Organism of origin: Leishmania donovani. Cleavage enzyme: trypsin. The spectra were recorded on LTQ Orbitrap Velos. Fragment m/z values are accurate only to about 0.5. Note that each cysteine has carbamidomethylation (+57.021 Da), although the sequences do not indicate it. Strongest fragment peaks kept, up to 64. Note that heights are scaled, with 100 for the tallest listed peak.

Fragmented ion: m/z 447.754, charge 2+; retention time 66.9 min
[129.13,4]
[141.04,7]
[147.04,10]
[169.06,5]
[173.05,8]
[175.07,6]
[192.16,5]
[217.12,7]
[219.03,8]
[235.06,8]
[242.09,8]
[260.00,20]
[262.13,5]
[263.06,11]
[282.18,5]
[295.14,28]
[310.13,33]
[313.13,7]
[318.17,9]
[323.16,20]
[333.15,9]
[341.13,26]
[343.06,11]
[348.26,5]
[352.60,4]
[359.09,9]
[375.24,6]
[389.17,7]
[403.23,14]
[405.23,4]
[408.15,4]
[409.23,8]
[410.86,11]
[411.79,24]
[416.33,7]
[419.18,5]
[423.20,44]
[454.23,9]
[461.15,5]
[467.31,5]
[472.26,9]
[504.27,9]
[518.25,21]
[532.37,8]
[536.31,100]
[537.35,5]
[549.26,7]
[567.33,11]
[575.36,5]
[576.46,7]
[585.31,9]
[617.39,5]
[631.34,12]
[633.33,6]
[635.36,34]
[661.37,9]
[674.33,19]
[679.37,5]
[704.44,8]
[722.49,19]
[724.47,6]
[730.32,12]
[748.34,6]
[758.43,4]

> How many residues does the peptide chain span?
It has 8 residues.

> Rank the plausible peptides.
DGSVIIYK, 99%

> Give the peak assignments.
{"y1": 147.04, "y2": 310.13, "y3": 423.20, "y4": 536.31, "y5": 635.36, "y5²⁺": 318.17, "y6": 722.49, "b2": 173.05, "b3": 260.00, "b4": 359.09, "b5": 472.26, "b6": 585.31, "b7": 748.34, "y1-H2O": 129.13, "y3-H2O": 405.23, "y5-H2O": 617.39, "b3-H2O": 242.09, "b4-H2O": 341.13, "b5-H2O": 454.23, "b6-H2O": 567.33, "b7-H2O": 730.32, "y4 M+1": 537.35}

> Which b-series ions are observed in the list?
b2, b3, b4, b5, b6 and b7.